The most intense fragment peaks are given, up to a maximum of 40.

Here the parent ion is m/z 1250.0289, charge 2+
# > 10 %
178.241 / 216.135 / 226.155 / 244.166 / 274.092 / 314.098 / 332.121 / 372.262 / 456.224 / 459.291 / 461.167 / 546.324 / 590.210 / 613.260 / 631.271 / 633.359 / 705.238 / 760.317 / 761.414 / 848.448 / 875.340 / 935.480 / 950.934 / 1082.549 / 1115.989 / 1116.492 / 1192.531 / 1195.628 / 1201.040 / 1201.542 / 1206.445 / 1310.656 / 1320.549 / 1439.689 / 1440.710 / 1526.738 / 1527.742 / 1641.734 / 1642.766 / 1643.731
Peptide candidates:
* GLFS[Phospho]DEEDSEDLFSSQSSSKPK	very high
Protein: WASH complex subunit 2 (Washc2, Q6PGL7) | Residues: 530-551 | Organism: Mus musculus | Neutral mass: 2498.043 Da
Annotation: 216.135 -> internal-SK, 226.155 -> y2-H2O+, 244.166 -> y2+, 372.262 -> y3+, 459.291 -> y4+, 546.324 -> y5+, 631.271 -> b6-H3PO4+, 633.359 -> y6+, 760.317 -> b7-H3PO4+, 761.414 -> y7+, 848.448 -> y8+, 875.340 -> b8-H3PO4+, 935.480 -> y9+, 1082.549 -> y10+, 1115.989 -> y20-H3PO4++, 1116.492 -> y20-H3PO4++ iso1, 1195.628 -> y11+, 1201.040 -> precursor-H3PO4++, 1201.542 -> precursor-H3PO4++ iso1, 1206.445 -> b11-H3PO4+, 1310.656 -> y12+, 1439.689 -> y13+, 1526.738 -> y14+, 1527.742 -> y14+ iso1

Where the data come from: This sample is of Mus musculus origin. Conditions of this sample: strain: C57; material: sensorimotor cortex homogenate; treatment: monomeric alpha-synuclein (control); time: 3 months post-injection; extract: phosphopeptide enrichment (PolyMAC). Proteolysis was carried out with trypsin. Mass spectrometer: Orbitrap Fusion Lumos. Fragmentation method: HCD.